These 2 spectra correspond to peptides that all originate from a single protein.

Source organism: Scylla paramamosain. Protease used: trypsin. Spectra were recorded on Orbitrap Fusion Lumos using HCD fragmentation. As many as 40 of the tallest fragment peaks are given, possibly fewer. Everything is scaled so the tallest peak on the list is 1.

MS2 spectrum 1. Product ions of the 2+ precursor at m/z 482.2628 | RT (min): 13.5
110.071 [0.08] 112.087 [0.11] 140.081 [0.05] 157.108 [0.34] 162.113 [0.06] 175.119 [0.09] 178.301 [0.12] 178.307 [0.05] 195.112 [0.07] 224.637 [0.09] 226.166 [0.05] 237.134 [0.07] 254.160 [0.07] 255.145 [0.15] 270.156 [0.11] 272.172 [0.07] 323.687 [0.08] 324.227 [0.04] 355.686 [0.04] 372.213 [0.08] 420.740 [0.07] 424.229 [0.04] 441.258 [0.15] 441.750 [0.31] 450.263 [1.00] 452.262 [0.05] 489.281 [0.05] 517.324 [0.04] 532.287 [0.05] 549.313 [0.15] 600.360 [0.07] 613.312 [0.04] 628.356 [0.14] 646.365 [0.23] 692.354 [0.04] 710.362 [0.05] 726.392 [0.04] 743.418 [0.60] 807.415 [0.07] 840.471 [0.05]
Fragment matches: 175.119 (y1 +R); 272.172 (y2 +P); 613.312 (y5 +PPM[Oxidation]); 710.362 (y6 +P); 355.686 (y6(2+)); 807.415 (y7 +P); 254.160 (b2 +RP); 224.637 (b4(2+) +PP); 692.354 (b6 +PM[Oxidation]); 157.108 (y1-H2O); 255.145 (y2-NH3); 452.262 (y4-CH4SO); 549.313 (y5-CH4SO); 646.365 (y6-CH4SO); 323.687 (y6-CH4SO(2+)); 743.418 (y7-CH4SO); 237.134 (b2-NH3); 628.356 (b6-CH4SO); 226.166 (a2); 450.263 (parent-CH4SO(2+)); 112.087 (Imm-R-NH3)
Putative peptide: RPPPPM[Oxidation]PR (confidence 99%)

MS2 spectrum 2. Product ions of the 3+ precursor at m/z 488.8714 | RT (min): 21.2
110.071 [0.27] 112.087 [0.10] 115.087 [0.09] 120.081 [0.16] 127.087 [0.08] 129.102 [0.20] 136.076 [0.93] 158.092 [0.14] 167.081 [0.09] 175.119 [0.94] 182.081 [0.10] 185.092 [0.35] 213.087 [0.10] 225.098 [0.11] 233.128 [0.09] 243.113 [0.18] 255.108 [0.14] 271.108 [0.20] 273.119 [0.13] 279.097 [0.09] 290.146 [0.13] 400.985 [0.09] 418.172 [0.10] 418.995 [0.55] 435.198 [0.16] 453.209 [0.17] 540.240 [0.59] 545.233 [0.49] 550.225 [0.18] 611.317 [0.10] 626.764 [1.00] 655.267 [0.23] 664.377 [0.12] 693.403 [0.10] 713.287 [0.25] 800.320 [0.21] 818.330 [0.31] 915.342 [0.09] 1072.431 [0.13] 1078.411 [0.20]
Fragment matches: 175.119 (y1 +R); 290.146 (y2 +D); 453.209 (y3 +Y); 540.240 (y4 +S); 655.267 (y5 +D); 818.330 (y6 +Y); 545.233 (y8(2+) +DR); 626.764 (y9(2+) +Y); 213.087 (b2 +DP); 158.092 (y1-NH3); 273.119 (y2-NH3); 435.198 (y3-H2O); 800.320 (y6-H2O); 1072.431 (y8-NH3); 185.092 (a2); 279.097 (int. YD); 550.225 (int. DRYD); 112.087 (Imm-R-NH3); 136.076 (Imm-Y)
Putative peptide: DPYDRYDSYDR (confidence 99%)

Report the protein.
RRM domain-containing protein (O3P69_016372, A0AAW0TDX0).

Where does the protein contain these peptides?
RPPPPMPR (170-177), DPYDRYDSYDR (183-193).

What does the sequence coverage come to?
19 of 271 residues (7%).